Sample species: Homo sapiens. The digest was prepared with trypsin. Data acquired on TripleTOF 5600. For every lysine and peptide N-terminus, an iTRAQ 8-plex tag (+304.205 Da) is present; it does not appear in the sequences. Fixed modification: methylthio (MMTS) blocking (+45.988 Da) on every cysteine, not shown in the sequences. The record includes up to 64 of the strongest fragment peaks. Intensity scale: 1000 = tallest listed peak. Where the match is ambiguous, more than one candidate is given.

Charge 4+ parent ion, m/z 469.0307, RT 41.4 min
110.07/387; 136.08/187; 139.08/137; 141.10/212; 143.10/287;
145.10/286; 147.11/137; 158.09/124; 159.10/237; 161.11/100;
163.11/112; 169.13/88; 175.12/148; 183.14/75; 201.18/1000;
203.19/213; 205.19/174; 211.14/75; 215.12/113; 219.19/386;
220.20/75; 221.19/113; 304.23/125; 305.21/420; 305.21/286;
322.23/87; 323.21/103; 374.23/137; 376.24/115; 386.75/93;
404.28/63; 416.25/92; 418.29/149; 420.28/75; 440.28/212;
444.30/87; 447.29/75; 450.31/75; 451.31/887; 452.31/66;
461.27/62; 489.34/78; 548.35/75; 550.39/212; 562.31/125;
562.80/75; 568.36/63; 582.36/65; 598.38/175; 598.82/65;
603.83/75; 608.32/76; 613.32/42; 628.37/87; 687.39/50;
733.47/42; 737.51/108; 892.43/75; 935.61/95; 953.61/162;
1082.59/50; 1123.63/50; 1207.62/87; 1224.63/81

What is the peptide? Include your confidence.
AALRDYETVVK - 0.99

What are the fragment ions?
136.08 Y immonium, 305.21 cleaved tag, 416.25 b5++, 440.28 y5++, 447.29 b2, 451.31 y1, 550.39 y2, 562.31 b7++, 603.83 b8-H2O++, 733.47 y4-NH3, 1207.62 b8-NH3, 1224.63 b8